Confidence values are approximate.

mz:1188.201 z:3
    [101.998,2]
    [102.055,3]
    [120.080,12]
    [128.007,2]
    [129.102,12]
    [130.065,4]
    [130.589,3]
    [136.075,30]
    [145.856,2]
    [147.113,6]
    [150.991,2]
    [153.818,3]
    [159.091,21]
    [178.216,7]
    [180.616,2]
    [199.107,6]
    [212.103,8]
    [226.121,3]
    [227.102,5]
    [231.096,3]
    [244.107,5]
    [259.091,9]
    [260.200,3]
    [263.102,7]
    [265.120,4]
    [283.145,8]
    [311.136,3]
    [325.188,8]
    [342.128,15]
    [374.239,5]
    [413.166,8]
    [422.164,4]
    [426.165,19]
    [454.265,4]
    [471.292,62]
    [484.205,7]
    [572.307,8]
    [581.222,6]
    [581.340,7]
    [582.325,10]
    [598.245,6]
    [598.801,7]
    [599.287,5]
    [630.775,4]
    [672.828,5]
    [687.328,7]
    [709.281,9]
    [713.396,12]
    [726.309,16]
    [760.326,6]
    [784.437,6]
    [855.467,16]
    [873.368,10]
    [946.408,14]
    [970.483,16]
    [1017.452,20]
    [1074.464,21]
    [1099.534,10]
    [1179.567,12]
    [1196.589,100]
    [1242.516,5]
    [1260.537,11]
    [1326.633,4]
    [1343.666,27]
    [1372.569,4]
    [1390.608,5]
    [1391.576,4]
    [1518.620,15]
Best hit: KVQTDDGSDAGWEEYFDYIFPEDAANQPNLK 0.99
Modifications: none
Chemical formula: C159H224N38O56
Calculated monoisotopic mass: 3561.5848 Da
Explained intensity: 85%
Backbone bonds with an ion: 18 of 30
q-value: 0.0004
Observed mass: 3561.581 Da
Peak assignments: {"Imm-E": 102.055, "Imm-F": 120.080, "y1-H2O": 129.102, "Imm-Y": 136.075, "y1": 147.113, "Imm-W": 159.091, "internal PE-CO": 199.107, "internal PN": 212.103, "internal QP": 226.121, "internal PE": 227.102, "internal EE-CO": 231.096, "internal GW": 244.107, "internal EE": 259.091, "y2": 260.200, "internal FD": 263.102, "internal YF-CO": 283.145, "internal YF": 311.136, "internal PNL": 325.188, "internal PED": 342.128, "y3": 374.239, "internal PEDA": 413.166, "internal YFD": 426.165, "y4-NH3": 454.265, "y4": 471.292, "internal PEDAA": 484.205, "b5": 572.307, "y5-NH3": 582.325, "internal PEDAAN": 598.245, "y11++": 598.801, "b12++": 630.775, "b6": 687.328, "y6": 713.396, "y7": 784.437, "y8": 855.467, "b9": 946.408, "y9": 970.483, "b10": 1017.452, "b11": 1074.464, "y10": 1099.534, "y11-NH3": 1179.567, "y11": 1196.589, "b12-H2O": 1242.516, "b12": 1260.537, "y12-NH3": 1326.633, "y12": 1343.666, "b13-NH3": 1372.569, "b14": 1518.620}

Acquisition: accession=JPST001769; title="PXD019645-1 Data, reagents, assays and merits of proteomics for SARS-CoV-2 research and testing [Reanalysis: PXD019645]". Digested with trypsin. Instrument used: Orbitrap Fusion Lumos.